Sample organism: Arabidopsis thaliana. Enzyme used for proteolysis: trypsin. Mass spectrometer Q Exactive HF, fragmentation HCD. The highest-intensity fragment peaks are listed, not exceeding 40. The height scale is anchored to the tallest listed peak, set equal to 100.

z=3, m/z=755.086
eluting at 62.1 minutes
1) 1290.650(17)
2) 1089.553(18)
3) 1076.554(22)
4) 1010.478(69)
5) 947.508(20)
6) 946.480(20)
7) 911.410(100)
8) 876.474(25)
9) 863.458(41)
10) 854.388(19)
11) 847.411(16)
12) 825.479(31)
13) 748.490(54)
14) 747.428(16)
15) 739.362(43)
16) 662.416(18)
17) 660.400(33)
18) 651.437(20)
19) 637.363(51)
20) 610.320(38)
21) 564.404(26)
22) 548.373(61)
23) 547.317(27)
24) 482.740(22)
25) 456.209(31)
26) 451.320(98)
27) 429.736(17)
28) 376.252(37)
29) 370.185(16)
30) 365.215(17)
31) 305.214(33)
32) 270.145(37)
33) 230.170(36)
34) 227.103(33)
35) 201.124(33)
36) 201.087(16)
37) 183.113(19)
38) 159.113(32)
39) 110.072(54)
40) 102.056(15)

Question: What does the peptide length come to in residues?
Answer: Number of residues: 15.

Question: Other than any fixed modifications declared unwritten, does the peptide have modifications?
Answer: Yes, the peptide is modified: a TMTpro tag on the N-terminus and a TMTpro tag on K15.

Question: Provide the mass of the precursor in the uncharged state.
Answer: The expression (m/z − 1.00728) × 3 evaluates to 2262.236 Da.

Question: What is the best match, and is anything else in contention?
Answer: (+304.21)-AGGFPEPEIVHYNPK(+304.21)
Confidence: 0.99

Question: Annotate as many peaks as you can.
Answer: 102.06 (imm E), 110.07 (imm H), 305.21 (intact tag), 376.25 (b1), 451.32 (y1), 548.37 (y2), 637.36 (b4), 662.42 (y3), 825.48 (y4), 863.46 (b6), 1089.55 (b8)

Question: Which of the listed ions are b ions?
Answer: b1, b4, b6 and b8.